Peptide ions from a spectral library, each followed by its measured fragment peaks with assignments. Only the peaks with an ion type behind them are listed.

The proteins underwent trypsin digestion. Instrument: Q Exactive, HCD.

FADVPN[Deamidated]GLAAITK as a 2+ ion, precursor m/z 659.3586
120.081 100 Imm-F
129.102 24 y1-H2O
130.086 9 y1-NH3
147.113 16 y1
185.128 14 internal LA
191.118 24 a2
197.129 10 internal VP
219.113 31 b2
248.161 6 y2
334.139 90 b3
383.193 7 internal ADVP
432.282 6 y4
443.255 9 y9++
454.230 5 internal PN[Deamidated]GLA
503.319 7 y5
525.267 19 internal PN[Deamidated]GLAA
673.426 7 y7
885.504 44 y9
Certainty: 0.98